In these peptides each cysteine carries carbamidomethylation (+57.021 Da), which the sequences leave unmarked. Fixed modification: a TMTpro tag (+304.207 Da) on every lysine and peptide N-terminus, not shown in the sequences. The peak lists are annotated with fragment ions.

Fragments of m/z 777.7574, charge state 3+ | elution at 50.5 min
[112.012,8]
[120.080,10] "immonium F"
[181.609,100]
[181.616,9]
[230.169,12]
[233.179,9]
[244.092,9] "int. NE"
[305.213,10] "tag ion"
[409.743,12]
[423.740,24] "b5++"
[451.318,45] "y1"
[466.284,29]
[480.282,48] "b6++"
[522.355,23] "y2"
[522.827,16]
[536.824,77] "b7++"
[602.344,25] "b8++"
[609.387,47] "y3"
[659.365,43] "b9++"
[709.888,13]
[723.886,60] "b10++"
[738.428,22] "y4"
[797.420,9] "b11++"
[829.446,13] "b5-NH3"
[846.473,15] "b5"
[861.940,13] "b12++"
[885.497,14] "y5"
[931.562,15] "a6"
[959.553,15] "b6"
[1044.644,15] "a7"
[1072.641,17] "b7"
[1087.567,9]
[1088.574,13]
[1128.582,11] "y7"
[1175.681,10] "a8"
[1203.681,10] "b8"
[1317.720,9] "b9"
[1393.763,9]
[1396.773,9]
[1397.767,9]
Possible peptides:
1. RGEAQLLMNEFESAK | near certain
Chemical formula: C89[13C]14H169N23[15N]4O31S | Calculated monoisotopic mass: 2330.2550 Da | Precursor mass error: -2.0 ppm | Backbone bonds with an ion: 10 of 14 | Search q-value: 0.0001

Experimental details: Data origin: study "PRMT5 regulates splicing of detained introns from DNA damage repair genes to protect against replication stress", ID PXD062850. Sample organism: Homo sapiens. Conditions of this sample: material: Merkel cell carcinoma cells. Peptides were produced with trypsin as the protease. Peptides were fragmented with HCD and the spectra were recorded on Orbitrap Eclipse.